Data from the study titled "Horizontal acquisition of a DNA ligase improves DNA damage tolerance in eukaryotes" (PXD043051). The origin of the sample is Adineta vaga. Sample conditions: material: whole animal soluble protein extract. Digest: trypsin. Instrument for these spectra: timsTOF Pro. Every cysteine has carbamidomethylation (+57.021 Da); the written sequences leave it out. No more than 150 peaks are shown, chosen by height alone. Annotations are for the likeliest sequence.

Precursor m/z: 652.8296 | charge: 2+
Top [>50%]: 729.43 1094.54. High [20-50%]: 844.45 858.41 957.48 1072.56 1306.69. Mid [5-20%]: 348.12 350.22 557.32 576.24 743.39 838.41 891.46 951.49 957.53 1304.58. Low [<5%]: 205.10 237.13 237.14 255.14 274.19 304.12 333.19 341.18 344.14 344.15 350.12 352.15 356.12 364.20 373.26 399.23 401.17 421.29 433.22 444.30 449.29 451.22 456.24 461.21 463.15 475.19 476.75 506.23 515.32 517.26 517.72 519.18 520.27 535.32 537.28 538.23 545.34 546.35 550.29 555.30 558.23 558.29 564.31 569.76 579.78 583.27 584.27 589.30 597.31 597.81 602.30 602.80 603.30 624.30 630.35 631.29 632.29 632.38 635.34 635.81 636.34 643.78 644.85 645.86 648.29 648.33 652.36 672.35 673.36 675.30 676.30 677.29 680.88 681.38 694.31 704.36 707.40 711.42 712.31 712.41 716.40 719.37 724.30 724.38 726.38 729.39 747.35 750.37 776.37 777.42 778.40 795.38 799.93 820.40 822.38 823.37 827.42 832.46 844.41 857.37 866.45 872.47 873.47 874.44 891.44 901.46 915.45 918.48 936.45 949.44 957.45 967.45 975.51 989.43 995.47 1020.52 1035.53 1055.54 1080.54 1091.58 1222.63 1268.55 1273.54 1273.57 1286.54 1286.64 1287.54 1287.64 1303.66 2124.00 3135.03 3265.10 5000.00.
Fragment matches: 205.10 is a2+; 274.19 is y2+; 344.14 is int(DLD); 348.12 is b3+; 373.26 is y3+; 401.17 is int(DPST); 433.22 is a4+; 444.30 is y4+; 456.24 is int(PSTAV); 461.21 is b4+; 545.34 is y5+; 558.23 is b5-H2O+; 576.24 is b5+; 602.30 is y11++; 602.80 is y11++ 13C; 632.38 is y6+; 711.42 is y7-H2O+; 712.41 is y7-NH3+; 729.43 is y7+; 827.42 is y8-NH3+; 844.45 is y8+; 957.53 is y9+; 1055.54 is y10-NH3+; 1072.56 is y10+
Sequence: TMDLDPSTAVVR, confident
Modifications: none
Precursor mass error: +0.3 ppm
Cleavages seen: 10 of 11
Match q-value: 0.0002
Stretches of unproven order: V11-R12